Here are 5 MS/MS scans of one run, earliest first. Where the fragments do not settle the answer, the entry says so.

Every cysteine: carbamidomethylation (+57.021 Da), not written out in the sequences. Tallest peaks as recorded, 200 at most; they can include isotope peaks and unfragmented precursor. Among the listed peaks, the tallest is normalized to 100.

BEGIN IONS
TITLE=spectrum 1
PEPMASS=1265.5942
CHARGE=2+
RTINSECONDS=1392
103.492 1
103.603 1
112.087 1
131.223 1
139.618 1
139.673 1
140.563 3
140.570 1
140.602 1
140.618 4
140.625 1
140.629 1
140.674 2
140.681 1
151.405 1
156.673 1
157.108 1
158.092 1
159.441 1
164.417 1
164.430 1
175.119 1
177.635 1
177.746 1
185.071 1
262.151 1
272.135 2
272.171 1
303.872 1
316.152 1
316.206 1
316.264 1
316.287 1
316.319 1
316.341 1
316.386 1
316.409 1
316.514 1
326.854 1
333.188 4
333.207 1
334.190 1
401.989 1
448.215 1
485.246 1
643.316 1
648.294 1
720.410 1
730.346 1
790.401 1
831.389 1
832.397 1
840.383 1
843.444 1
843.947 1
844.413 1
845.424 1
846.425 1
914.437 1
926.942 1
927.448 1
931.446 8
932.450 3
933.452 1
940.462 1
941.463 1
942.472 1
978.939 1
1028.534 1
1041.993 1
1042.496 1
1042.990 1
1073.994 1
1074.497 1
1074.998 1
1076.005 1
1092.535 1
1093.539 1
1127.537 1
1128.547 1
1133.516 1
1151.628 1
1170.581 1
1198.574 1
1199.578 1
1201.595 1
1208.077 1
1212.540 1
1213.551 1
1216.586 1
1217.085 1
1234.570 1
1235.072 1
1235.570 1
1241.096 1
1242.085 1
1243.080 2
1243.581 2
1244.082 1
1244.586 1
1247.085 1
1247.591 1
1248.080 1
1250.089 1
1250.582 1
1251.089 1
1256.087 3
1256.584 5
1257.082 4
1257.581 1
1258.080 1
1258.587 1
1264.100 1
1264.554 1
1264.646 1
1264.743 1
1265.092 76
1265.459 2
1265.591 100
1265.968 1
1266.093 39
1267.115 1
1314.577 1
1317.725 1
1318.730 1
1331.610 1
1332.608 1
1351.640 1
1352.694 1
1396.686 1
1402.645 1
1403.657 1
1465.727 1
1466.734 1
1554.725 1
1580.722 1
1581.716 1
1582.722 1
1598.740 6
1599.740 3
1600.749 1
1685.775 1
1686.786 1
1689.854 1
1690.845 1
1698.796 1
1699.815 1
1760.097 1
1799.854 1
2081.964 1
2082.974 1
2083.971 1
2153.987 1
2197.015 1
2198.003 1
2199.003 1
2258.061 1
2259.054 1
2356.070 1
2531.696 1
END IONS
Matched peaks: 112.087 is imm R-NH3, 157.108 is y1-H2O, 158.092 is y1-NH3, 175.119 is y1, 262.151 is y2, 272.135 is b2, 333.188 is y3, 334.190 is y3 M+1, 448.215 is y4, 485.246 is b5, 643.316 is b7, 648.294 is y6, 730.346 is b8, 831.389 is b9, 832.397 is b9 M+1, 844.413 is y8, 845.424 is y8 M+1, 846.425 is y8 M+2, 931.446 is y9, 932.450 is y9 M+1, 933.452 is y9 M+2, 1127.537 is b12, 1128.547 is b12 M+1, 1133.516 is y11, 1170.581 is a13, 1198.574 is b13, 1199.578 is b13 M+1, 1234.570 is y12, 1235.570 is y12 M+1, 1256.087 is p-H2O 2+, 1256.584 is p-NH3 2+, 1257.082 is p-NH3 2+ M+1, 1257.581 is p-NH3 2+ M+2, 1258.080 is p-NH3 2+ M+3, 1265.092 is p 2+, 1265.591 is p 2+ M+1, 1266.093 is p 2+ M+2, 1314.577 is y13-NH3, 1331.610 is y13, 1332.608 is y13 M+1, 1396.686 is b15, 1402.645 is y14, 1403.657 is y14 M+1, 1580.722 is b17-H2O, 1581.716 is b17-NH3, 1582.722 is b17-NH3 M+1, 1598.740 is b17, 1599.740 is b17 M+1, 1600.749 is b17 M+2, 1685.775 is b18, 1686.786 is b18 M+1, 1698.796 is y17, 1799.854 is y18, 2081.964 is b22, 2082.974 is b22 M+1, 2083.971 is b22 M+2, 2197.015 is b23, 2198.003 is b23 M+1, 2199.003 is b23 M+2, 2258.061 is y24, 2259.054 is y24 M+1, 2356.070 is y25-NH3
Candidate: RDAAASASTPAQAPTSDSPVAEDASR at M+1
How sure: 99%
Other candidates: -
Source protein: FAD-linked sulfhydryl oxidase ALR (GFER, P55789)
Protein's organism: Homo sapiens

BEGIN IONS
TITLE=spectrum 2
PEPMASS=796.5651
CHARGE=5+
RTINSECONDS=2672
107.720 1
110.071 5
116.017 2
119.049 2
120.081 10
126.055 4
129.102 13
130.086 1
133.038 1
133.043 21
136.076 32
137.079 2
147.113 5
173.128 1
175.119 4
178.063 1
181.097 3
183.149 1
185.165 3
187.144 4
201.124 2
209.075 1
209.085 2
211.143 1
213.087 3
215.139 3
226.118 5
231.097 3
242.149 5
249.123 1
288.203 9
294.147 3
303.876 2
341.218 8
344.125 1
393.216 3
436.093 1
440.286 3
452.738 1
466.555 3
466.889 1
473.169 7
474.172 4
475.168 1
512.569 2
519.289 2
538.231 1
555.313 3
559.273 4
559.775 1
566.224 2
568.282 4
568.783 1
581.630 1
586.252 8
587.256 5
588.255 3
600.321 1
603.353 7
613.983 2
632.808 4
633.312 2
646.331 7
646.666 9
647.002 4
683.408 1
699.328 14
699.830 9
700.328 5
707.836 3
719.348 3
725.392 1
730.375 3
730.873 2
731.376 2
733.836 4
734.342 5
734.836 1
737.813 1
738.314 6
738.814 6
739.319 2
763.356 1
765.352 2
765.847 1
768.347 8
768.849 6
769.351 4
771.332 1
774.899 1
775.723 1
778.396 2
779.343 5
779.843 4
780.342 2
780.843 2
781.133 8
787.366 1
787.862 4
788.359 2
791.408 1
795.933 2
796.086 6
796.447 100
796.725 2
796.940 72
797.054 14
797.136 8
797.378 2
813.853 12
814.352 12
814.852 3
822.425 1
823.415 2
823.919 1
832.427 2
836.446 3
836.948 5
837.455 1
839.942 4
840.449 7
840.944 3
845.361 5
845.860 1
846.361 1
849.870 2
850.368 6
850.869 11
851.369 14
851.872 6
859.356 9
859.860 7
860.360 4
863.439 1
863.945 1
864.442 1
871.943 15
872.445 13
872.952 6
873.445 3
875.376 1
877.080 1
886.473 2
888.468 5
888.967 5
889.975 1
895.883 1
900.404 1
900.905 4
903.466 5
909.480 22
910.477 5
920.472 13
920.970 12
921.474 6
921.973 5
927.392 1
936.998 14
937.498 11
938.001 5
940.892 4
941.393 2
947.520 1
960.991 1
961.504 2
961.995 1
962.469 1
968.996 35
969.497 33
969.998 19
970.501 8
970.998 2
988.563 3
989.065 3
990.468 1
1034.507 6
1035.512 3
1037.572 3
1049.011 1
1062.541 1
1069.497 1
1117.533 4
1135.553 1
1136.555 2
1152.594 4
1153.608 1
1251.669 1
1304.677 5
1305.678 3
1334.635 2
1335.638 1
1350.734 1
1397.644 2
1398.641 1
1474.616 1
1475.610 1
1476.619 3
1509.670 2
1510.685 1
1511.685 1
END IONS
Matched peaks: 110.071 is imm H, 120.081 is imm F, 129.102 is y1-H2O, 130.086 is y1-NH3, 133.043 is imm C(cam), 136.076 is imm Y, 137.079 is imm Y M+1, 147.113 is y1, 173.128 is int IS-CO, 183.149 is int PI-CO, 187.144 is a2, 201.124 is int IS, 211.143 is int PI, 215.139 is b2, 249.123 is int TF, 294.147 is y2, 393.216 is y3, 436.093 is int DCC, 466.555 is b12 3+, 466.889 is b12 3+ M+1, 559.273 is b10-H2O 2+, 559.775 is b10-H2O 2+ M+1, 568.282 is b10 2+, 568.783 is b10 2+ M+1, 581.630 is y15 3+, 603.353 is y5, 613.983 is y16 3+, 632.808 is b11-H2O 2+, 633.312 is b11-H2O 2+ M+1, 646.331 is y17 3+, 646.666 is y17 3+ M+1, 647.002 is y17 3+ M+2, 699.328 is b12 2+, 699.830 is b12 2+ M+1, 700.328 is b12 2+ M+2, 719.348 is b6, 779.343 is b13 2+, 779.843 is b13 2+ M+1, 780.342 is b13 2+ M+2, 780.843 is b13 2+ M+3, 823.415 is y14 2+, 823.919 is y14 2+ M+1, 832.427 is b7, 839.942 is y15-CH4SO 2+, 840.449 is y15-CH4SO 2+ M+1, 840.944 is y15-CH4SO 2+ M+2, 859.356 is b14 2+, 859.860 is b14 2+ M+1, 860.360 is b14 2+ M+2, 871.943 is y15 2+, 872.445 is y15 2+ M+1, 872.952 is y15 2+ M+2, 888.468 is y16-CH4SO 2+, 888.967 is y16-CH4SO 2+ M+1, 903.466 is b8, 920.472 is y16 2+, 920.970 is y16 2+ M+1, 921.474 is y16 2+ M+2, 921.973 is y16 2+ M+3, 936.998 is y17-CH4SO 2+, 937.498 is y17-CH4SO 2+ M+1, 938.001 is y17-CH4SO 2+ M+2, 940.892 is b15 2+, 941.393 is b15 2+ M+1, 947.520 is y8, 968.996 is y17 2+, 969.497 is y17 2+ M+1, 969.998 is y17 2+ M+2, 970.501 is y17 2+ M+3, 1034.507 is b9, 1035.512 is b9 M+1, 1049.011 is y18 2+, 1135.553 is b10, 1136.555 is b10 M+1, 1397.644 is b12, 1398.641 is b12 M+1
Candidate: TLTHEHLAMTFDCCYCPPPPCQEAISKEPIVM(+15.99)K at M+2
How sure: 99%
Other candidates: -
Source protein: N-acetyltaurine hydrolase (PTER, Q96BW5)
Protein's organism: Homo sapiens

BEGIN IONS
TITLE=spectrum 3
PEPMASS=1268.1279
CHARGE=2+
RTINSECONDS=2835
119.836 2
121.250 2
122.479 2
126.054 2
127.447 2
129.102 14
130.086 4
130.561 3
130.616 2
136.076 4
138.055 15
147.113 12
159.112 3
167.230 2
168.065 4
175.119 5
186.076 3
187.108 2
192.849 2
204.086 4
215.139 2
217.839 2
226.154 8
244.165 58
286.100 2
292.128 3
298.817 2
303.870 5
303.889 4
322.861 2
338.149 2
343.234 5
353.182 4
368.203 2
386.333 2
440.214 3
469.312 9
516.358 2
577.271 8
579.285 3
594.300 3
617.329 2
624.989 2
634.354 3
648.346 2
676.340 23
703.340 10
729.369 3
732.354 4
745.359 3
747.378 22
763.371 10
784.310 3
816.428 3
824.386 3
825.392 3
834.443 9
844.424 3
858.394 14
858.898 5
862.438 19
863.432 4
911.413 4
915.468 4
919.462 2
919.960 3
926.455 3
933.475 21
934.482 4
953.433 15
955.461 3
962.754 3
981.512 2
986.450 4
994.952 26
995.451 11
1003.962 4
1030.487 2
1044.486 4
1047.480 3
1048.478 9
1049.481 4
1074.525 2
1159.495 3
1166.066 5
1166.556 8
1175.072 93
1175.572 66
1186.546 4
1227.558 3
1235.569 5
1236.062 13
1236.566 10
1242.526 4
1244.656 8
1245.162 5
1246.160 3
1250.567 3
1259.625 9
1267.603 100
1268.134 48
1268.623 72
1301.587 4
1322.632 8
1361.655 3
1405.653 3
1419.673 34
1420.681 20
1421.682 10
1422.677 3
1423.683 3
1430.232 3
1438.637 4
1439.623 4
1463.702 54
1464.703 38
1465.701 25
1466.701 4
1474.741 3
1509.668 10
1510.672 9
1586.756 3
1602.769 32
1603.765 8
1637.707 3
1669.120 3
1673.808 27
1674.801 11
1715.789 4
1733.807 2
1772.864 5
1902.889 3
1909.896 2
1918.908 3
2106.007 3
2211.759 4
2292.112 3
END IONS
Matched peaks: 129.102 is y1-H2O, 130.086 is y1-NH3, 136.076 is imm Y, 147.113 is y1, 159.112 is a2, 187.108 is b2, 226.154 is y2-H2O, 244.165 is y2, 292.128 is int W(+3.99)T, 343.234 is y3, 353.182 is int PPSA, 440.214 is int PPSAS, 577.271 is int PPSASH, 579.285 is int PSASHV, 617.329 is y5-NH3, 634.354 is y5, 745.359 is b8-H2O, 763.371 is b8, 834.443 is a9, 844.424 is b9-H2O, 862.438 is b9, 915.468 is b10-H2O, 926.455 is y7, 933.475 is b10, 934.482 is b10 M+1, 955.461 is y16 2+, 1166.066 is y21-H2O 2+, 1166.556 is y21-NH3 2+, 1175.072 is y21 2+, 1175.572 is y21 2+ M+1, 1259.625 is p-NH3 2+, 1361.655 is b14, 1602.769 is y13, 1603.765 is y13 M+1, 1673.808 is y14, 1674.801 is y14 M+1, 1772.864 is b17, 1909.896 is y16, 2292.112 is b21
Candidate: SVPPSASHVAPTETFTYEW(+3.99)TVPK
How sure: 80%
Other candidates: -

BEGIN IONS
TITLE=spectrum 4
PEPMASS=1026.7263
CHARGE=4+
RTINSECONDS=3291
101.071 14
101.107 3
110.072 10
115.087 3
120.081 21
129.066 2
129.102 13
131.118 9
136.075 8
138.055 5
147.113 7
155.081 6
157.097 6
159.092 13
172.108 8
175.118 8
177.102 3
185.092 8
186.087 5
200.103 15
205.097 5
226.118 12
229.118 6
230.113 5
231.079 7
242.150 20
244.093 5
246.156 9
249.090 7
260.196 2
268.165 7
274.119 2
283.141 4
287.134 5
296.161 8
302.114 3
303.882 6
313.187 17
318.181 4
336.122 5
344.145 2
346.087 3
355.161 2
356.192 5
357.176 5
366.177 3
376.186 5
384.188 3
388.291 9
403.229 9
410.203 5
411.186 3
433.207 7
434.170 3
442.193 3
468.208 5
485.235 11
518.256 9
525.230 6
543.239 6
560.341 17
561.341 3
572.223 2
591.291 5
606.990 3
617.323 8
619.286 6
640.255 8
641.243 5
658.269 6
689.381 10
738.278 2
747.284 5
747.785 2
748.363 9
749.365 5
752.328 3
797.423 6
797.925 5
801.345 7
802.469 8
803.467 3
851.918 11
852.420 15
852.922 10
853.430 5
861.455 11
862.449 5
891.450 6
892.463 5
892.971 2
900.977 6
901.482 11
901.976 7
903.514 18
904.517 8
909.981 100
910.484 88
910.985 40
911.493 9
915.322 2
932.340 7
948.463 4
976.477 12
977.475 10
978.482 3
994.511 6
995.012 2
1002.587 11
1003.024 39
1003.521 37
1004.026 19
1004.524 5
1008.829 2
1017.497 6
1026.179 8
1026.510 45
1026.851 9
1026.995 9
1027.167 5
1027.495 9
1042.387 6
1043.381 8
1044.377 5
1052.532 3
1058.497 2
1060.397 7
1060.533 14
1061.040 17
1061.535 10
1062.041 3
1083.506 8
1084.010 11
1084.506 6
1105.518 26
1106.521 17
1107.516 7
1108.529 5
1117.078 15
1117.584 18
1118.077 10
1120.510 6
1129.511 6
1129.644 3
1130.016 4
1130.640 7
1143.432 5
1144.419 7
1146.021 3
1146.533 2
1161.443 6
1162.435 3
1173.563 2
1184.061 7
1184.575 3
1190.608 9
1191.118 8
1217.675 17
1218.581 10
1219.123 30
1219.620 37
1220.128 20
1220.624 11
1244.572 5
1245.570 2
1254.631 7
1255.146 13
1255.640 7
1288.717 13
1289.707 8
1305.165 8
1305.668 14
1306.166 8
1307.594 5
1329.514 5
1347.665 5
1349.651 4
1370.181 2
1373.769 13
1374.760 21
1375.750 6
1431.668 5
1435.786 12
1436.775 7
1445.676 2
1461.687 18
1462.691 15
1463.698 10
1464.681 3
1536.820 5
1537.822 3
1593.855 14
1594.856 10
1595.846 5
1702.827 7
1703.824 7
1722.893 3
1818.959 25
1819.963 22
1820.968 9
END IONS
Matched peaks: 101.071 is a1, 101.107 is imm K, 120.081 is imm F, 129.066 is int AG, 129.102 is y1-H2O, 147.113 is y1, 159.092 is imm W, 172.108 is a2, 177.102 is int GF-CO, 186.087 is int GQ, 200.103 is b2, 205.097 is int GF, 226.118 is int PQ, 229.118 is int ID, 230.113 is int QT, 231.079 is int M(+15.99)T-H2O, 249.090 is int M(+15.99)T, 260.196 is y2, 268.165 is y7 3+, 274.119 is int DW-CO, 283.141 is int PQG, 287.134 is int QTG, 296.161 is b3-NH3, 302.114 is int DW, 313.187 is b3, 318.181 is int GFL, 344.145 is int IDD, 346.087 is int DDD, 376.186 is int FLD, 384.188 is int PQGT, 388.291 is y3, 410.203 is b4-H2O, 411.186 is b4-NH3, 433.207 is int GFLD, 434.170 is int TGQM(+15.99), 525.230 is b5-H2O, 543.239 is b5, 560.341 is y5, 561.341 is y5 M+1, 606.990 is y17 3+, 640.255 is b6-H2O, 641.243 is b6-NH3, 658.269 is b6, 689.381 is y6, 797.423 is y15 2+, 797.925 is y15 2+ M+1, 802.469 is y7, 803.467 is y7 M+1, 861.455 is y16 2+, 900.977 is y17-H2O 2+, 901.482 is y17-NH3 2+, 901.976 is y17-NH3 2+ M+1, 903.514 is y8, 904.517 is y8 M+1, 909.981 is y17 2+, 910.484 is y17 2+ M+1, 910.985 is y17 2+ M+2, 911.493 is y17 2+ M+3, 915.322 is b8-NH3, 932.340 is b8, 994.511 is y18-NH3 2+, 995.012 is y18-NH3 2+ M+1, 1002.587 is y9, 1003.024 is y18 2+, 1003.521 is y18 2+ M+1, 1004.026 is y18 2+ M+2, 1004.524 is y18 2+ M+3, 1042.387 is b9-H2O, 1043.381 is b9-NH3, 1044.377 is b9-NH3 M+1, 1060.397 is b9, 1060.533 is y19 2+, 1061.040 is y19 2+ M+1, 1061.535 is y19 2+ M+2, 1062.041 is y19 2+ M+3, 1117.078 is y20 2+, 1117.584 is y20 2+ M+1, 1118.077 is y20 2+ M+2, 1130.640 is y10, 1143.432 is b10-H2O, 1144.419 is b10-NH3, 1161.443 is b10, 1190.608 is y21 2+, 1191.118 is y21 2+ M+1, 1217.675 is y11, 1219.123 is y22 2+, 1219.620 is y22 2+ M+1, 1220.128 is y22 2+ M+2, 1220.624 is y22 2+ M+3, 1254.631 is y23 2+, 1288.717 is y12, 1305.165 is y24 2+, 1305.668 is y24 2+ M+1, 1306.166 is y24 2+ M+2, 1329.514 is b12-NH3, 1370.181 is y25-NH3 2+, 1435.786 is y13, 1536.820 is y14, 1537.822 is y14 M+1, 1593.855 is y15, 1594.856 is y15 M+1, 1595.846 is y15 M+2, 1818.959 is y17, 1819.963 is y17 M+1, 1820.968 is y17 M+2
Candidate: QAIDDDCNQTGQM(+15.99)TAGFLDWPQGTFASQVTLEGDKLK at M+2
How sure: 95%
Other candidates: -
Source protein: Electron transfer flavoprotein subunit beta (ETFB, P38117)
Protein's organism: Homo sapiens

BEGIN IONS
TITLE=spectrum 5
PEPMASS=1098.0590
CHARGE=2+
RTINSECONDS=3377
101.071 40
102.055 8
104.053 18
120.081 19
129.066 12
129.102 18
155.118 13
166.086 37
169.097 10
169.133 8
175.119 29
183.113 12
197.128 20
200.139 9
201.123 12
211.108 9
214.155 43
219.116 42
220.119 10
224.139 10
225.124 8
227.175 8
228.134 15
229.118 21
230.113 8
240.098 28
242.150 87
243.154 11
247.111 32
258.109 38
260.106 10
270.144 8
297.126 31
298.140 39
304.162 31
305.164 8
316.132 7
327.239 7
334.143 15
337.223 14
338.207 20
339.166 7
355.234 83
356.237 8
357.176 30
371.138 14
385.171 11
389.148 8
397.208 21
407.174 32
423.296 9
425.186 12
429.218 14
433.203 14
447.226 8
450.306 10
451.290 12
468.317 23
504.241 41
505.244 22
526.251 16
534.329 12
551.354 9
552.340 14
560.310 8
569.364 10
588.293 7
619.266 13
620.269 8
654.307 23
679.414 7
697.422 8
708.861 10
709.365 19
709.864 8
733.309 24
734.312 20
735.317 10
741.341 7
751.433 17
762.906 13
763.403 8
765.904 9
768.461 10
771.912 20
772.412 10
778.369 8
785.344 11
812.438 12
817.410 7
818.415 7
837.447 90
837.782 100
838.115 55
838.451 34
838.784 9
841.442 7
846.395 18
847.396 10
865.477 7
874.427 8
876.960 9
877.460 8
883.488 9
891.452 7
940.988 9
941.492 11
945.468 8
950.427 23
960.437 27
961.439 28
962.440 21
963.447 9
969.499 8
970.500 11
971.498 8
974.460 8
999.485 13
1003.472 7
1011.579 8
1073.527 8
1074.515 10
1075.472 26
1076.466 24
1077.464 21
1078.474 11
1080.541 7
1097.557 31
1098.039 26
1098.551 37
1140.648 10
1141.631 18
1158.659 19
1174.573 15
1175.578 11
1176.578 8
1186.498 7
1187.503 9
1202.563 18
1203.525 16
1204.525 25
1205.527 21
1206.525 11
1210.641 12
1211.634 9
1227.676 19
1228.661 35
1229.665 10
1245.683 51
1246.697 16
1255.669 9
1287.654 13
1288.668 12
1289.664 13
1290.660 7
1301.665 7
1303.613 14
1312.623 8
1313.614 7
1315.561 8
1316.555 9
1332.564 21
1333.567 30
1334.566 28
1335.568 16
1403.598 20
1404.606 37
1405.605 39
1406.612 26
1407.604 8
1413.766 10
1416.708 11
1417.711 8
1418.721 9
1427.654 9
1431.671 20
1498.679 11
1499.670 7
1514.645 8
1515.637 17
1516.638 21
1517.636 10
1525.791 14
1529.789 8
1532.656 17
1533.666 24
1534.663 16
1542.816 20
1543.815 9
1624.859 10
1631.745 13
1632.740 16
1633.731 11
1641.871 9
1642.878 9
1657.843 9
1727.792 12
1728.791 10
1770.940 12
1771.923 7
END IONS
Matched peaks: 101.071 is a1, 102.055 is imm E, 104.053 is imm M, 120.081 is imm F, 166.086 is y1, 214.155 is a2, 224.139 is b2-H2O, 225.124 is b2-NH3, 242.150 is b2, 243.154 is b2 M+1, 297.126 is y2, 298.140 is int PAE, 327.239 is a3, 337.223 is b3-H2O, 338.207 is b3-NH3, 339.166 is int VEQ-H2O, 355.234 is b3, 356.237 is b3 M+1, 357.176 is int VEQ, 371.138 is int EQM-H2O, 385.171 is int SPAE, 389.148 is int EQM, 397.208 is int PAEV, 407.174 is y3-H2O, 425.186 is y3, 450.306 is b4-H2O, 451.290 is b4-NH3, 468.317 is b4, 526.251 is int PAEVE, 551.354 is b5-H2O, 552.340 is b5-NH3, 569.364 is b5, 654.307 is int PAEVEQ, 679.414 is b6-H2O, 697.422 is b6, 741.341 is y13-NH3 2+, 751.433 is b7-NH3, 762.906 is b14-H2O 2+, 763.403 is b14-H2O 2+ M+1, 768.461 is b7, 771.912 is b14 2+, 772.412 is b14 2+ M+1, 812.438 is b15-H2O 2+, 865.477 is b8-H2O, 876.960 is b16-H2O 2+, 877.460 is b16-H2O 2+ M+1, 883.488 is b8, 940.988 is b17-H2O 2+, 941.492 is b17-H2O 2+ M+1, 950.427 is y8, 1011.579 is b9, 1140.648 is b10-H2O, 1141.631 is b10-NH3, 1158.659 is b10, 1227.676 is b11-H2O, 1228.661 is b11-NH3, 1229.665 is b11-NH3 M+1, 1245.683 is b11, 1312.623 is y11, 1413.766 is b13, 1427.654 is y12, 1498.679 is y13, 1499.670 is y13 M+1, 1525.791 is b14-NH3, 1542.816 is b14, 1543.815 is b14 M+1, 1624.859 is b15-NH3, 1641.871 is b15, 1642.878 is b15 M+1, 1727.792 is y15, 1728.791 is y15 M+1, 1770.940 is b16
Candidate: QLLLTQADKFSPAEVEQMF
How sure: 99%
Other candidates: -
Precursor mass error: +2.5 ppm
Source protein: Myosin regulatory light chain 2, atrial isoform (MYL7, Q01449)
Protein's organism: Homo sapiens

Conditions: Taxonomy: Homo sapiens. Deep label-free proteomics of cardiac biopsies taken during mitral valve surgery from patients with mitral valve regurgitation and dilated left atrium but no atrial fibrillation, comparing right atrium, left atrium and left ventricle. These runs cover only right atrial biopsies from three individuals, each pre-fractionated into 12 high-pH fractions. Sample details: material: right atrium biopsy; clinical group: mitral valve regurgitation; fraction: 10. The digest was prepared with trypsin. Note that the data were acquired on Q Exactive with HCD fragmentation.